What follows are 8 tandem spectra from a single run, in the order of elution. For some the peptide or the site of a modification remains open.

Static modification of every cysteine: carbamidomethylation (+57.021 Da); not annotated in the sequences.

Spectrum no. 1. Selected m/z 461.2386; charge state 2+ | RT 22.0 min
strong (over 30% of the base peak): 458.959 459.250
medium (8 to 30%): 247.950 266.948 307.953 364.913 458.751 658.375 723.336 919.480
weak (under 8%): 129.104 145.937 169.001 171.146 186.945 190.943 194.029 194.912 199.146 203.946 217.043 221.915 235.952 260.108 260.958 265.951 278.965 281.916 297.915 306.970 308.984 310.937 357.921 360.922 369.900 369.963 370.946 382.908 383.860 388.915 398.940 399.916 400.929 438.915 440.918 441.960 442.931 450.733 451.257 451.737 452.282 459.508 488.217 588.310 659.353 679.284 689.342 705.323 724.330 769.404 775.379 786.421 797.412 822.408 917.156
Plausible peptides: unidentified

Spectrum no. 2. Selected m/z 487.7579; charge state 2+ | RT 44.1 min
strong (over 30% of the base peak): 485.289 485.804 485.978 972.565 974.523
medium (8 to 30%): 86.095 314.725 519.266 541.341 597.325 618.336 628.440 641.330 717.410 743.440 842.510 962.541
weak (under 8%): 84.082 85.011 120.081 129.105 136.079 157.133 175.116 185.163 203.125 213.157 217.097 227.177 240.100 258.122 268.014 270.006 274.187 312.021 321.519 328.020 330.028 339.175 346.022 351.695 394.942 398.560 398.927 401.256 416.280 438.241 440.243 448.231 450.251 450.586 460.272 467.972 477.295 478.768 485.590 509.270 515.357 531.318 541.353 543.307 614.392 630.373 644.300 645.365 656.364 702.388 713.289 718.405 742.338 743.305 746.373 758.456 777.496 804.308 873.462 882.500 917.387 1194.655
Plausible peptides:
  EQVVALCR, 0.70
  another sequence or form, 0.30
Annotated peaks: 86.095 is immonium L/I, 175.116 is y1, 240.100 is b2-H2O, 438.241 is b4-H2O, 448.231 is y3, 509.270 is b5-H2O, 519.266 is y4, 618.336 is y5, 717.410 is y6

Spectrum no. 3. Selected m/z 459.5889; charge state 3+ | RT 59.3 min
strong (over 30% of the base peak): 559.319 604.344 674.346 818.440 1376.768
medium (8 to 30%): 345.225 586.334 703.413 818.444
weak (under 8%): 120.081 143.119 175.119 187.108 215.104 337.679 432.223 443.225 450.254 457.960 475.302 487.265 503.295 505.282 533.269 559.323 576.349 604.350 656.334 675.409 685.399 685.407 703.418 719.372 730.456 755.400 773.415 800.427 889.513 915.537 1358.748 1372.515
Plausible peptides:
  IM(ox)AKVESVSLQR, 0.25
  LVADQFVIATGSR, 0.15
  another sequence or form, 0.60
Annotated peaks under the best match: 175.119 is y1, 443.225 is b4-NH3, 450.254 is y8-H2O++, 503.295 is y4, 559.323 is b5, 800.427 is y7-H2O, 818.440 is y7

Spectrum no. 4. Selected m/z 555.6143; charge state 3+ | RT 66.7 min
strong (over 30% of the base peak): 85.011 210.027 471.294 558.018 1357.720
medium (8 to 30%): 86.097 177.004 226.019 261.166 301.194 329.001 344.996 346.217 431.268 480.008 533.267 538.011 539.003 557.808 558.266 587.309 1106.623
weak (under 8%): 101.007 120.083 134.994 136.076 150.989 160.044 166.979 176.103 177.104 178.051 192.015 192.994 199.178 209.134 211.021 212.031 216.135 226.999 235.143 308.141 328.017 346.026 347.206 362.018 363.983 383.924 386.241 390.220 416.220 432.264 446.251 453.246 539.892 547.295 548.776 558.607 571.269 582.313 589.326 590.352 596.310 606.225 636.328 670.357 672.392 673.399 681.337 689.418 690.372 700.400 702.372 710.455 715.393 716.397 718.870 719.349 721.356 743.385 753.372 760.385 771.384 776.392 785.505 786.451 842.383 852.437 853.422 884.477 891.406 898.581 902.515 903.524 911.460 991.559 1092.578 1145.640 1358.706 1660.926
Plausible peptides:
  SGYPDGPYKLPDSLR, 0.40
  another sequence or form, 0.60
Annotated peaks: 86.097 is immonium L/I, 136.076 is immonium Y, 453.246 is y12+++, 587.309 is y5, 670.357 is y12-H2O++, 700.400 is y6, 991.559 is y8, 1145.640 is y10, 1357.720 is y12

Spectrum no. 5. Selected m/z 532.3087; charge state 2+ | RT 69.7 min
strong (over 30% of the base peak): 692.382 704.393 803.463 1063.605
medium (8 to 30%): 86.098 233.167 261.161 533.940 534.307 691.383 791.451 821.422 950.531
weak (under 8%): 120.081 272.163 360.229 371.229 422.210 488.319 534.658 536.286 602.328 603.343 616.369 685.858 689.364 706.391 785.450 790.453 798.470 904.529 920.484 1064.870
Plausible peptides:
  IFVTDTVLR, 0.95
PTMs: none | Intensity explained: 43% | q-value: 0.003
Annotated peaks: 86.098 is immonium L/I, 120.081 is immonium F, 233.167 is a2, 261.161 is b2, 360.229 is b3, 488.319 is y4, 603.343 is y5, 704.393 is y6, 785.450 is y7-H2O, 803.463 is y7, 950.531 is y8
Looks chimeric with: SALVGVIMGSK (2+, m/z 531.30): 272.163 is b3, 371.229 is b4, 422.210 is y4, 691.383 is y7, 790.453 is y8

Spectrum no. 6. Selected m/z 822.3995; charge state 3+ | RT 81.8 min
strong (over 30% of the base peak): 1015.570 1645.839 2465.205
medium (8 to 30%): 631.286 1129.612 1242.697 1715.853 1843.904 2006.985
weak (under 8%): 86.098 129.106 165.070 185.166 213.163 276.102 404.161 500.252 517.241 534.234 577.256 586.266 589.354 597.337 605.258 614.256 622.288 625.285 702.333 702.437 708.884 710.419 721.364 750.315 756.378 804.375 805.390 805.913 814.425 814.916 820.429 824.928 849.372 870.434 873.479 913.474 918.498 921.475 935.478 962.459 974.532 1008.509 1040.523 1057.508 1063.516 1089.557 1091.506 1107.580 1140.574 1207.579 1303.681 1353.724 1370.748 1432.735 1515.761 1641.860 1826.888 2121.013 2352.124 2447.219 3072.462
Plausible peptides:
  LGSSNYQAELLDAAAEACRGGVGR, 0.90
PTMs: only the fixed ones | Intensity explained: 30% | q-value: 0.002
Annotated peaks: 86.098 is immonium L/I, 605.258 is b6-NH3, 622.288 is b6, 1063.516 is b10, 1515.761 is y15, 1715.853 is y17, 1826.888 is y18-NH3, 1843.904 is y18, 2006.985 is y19, 2121.013 is y20, 2352.124 is y23, 2465.205 is p

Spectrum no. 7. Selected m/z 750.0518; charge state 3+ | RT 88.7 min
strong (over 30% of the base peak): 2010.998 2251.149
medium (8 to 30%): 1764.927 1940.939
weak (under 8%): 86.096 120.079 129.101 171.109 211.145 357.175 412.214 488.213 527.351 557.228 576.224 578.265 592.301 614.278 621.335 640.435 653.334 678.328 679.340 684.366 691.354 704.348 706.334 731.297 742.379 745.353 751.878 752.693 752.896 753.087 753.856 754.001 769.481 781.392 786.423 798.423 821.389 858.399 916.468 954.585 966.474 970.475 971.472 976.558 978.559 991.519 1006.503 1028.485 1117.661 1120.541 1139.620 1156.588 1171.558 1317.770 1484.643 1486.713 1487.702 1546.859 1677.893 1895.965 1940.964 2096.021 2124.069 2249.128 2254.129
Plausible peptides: unassigned

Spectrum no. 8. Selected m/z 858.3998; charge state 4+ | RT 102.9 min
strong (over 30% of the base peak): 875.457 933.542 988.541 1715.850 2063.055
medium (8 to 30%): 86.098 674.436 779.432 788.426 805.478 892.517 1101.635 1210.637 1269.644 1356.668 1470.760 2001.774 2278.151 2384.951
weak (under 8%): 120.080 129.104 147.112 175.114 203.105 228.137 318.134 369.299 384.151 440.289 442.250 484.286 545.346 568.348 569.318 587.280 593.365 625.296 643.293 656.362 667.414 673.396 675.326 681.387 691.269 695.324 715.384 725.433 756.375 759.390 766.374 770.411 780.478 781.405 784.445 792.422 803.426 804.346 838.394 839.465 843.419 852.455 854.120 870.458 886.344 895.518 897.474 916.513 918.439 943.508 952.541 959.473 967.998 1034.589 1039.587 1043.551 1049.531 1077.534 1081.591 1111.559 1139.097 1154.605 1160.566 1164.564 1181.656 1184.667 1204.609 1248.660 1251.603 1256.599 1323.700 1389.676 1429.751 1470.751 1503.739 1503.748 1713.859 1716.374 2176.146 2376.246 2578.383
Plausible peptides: none found
A peptide near this m/z would explain some peaks: GGVFSDDFIDAYIGLK (2+, m/z 858.93): 147.112 is y1, 593.365 is y5, 779.432 is y7, 892.517 is y8, 1039.587 is y9, 1154.605 is y10, 1269.644 is y11, 1356.668 is y12, 1503.739 is y13

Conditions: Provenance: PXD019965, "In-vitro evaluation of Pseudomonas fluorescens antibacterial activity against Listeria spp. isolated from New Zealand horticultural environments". The sample was obtained from Pseudomonas fluorescens. Conditions of this sample: material: cells; medium: BHI broth; time: 24 h growth; extract: whole-cell lysate, tryptic digest. Enzyme used for proteolysis: trypsin. The experiment used TripleTOF 6600 as its mass spectrometer.